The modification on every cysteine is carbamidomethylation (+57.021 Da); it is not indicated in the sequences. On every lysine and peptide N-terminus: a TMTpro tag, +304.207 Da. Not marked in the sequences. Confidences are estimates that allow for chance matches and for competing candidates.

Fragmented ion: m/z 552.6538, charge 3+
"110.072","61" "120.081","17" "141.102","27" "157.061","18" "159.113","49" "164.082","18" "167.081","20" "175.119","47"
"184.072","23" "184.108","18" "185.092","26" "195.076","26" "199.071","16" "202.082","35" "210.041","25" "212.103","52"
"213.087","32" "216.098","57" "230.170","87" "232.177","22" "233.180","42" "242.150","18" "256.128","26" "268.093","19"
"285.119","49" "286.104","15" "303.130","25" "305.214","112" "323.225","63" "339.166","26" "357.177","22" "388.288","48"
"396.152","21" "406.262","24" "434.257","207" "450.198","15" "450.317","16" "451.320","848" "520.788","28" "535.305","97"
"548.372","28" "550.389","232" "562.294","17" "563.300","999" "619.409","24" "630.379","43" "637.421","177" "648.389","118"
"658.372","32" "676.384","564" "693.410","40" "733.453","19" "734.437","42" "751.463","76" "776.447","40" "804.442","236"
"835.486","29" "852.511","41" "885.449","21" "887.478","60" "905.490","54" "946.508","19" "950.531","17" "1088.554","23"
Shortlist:
  EEIQTNSVK	99%
Modifications: only the fixed ones
Monoisotopic mass: 1654.9387 Da
Share of listed intensity explained: 80%
Protein match: Xin actin-binding repeat-containing protein 1-like (LOC103065898, A0A9F5MTW9)
Species: Python bivittatus
Identified fragments:
y1: 451.320
y2: 550.389
y3: 637.421
y4: 751.463
y5: 852.511
b1: 434.257
b2: 563.300
b3: 676.384
b4: 804.442
b5: 905.490
y3-H2O: 619.409
y4-H2O: 733.453
y4-NH3: 734.437
y5-NH3: 835.486
b3-H2O: 658.372
b5-H2O: 887.478
b7-H2O: 1088.554
a1: 406.262
a2: 535.305
a3: 648.389
a4: 776.447
int. NS-H2O: 184.072
int. NS: 202.082
int. TN: 216.098
int. IQ: 242.150
int. TNS-H2O: 285.119
int. TNS: 303.130
tag ion: 305.214

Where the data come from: Organism of origin: Python bivittatus. Sample conditions: material: heart ventricle tissue; mixed: pooled feeding timepoints (TMT multiplex). Proteins were proteolysed with trypsin. The instrument in this experiment was Q Exactive HF-X. Note that fragments of known charge are reported as if singly charged.